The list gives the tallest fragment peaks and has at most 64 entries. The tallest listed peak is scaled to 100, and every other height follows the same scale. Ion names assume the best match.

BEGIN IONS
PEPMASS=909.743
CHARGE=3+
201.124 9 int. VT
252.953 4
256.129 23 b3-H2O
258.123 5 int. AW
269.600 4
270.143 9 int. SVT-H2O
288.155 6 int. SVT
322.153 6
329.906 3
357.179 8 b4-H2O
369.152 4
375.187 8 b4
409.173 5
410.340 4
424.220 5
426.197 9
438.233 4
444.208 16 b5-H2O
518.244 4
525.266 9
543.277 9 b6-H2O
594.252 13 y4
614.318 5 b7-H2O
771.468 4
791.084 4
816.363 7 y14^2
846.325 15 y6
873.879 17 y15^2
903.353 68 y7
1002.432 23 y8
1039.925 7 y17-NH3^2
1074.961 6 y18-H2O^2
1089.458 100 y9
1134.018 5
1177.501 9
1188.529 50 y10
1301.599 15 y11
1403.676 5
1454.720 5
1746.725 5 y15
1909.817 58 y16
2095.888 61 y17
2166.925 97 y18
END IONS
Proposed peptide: SSVTSVAWYDNDTLVSVGHDC[+57.0215]C[+57.0215]VR
Chance of being right: 99%
PTMs: carbamidomethylation on C21 and carbamidomethylation on C22; Backbone bonds with an ion: 13 of 23; Source protein: Actin-interacting protein 1 (NEMVEDRAFT_v1g164461, A7RZB4); Location: 576-599; Organism: Nematostella vectensis; Measured neutral mass: 2726.207 Da; Order taken from the database: S1-T4, S5-V6, N11-T13, H19-D20, C21-R24

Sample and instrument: The sample derives from Nematostella vectensis. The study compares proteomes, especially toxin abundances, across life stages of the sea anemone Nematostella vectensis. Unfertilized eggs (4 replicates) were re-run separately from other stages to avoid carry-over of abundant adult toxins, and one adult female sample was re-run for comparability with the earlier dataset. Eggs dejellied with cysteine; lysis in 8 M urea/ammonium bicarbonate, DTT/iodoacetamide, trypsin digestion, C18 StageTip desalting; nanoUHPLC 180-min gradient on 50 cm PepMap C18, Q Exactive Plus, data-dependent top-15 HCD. The proteins had been digested by trypsin. Multiply charged fragments may be listed at their singly charged m/z, since the data were charge-deconvoluted.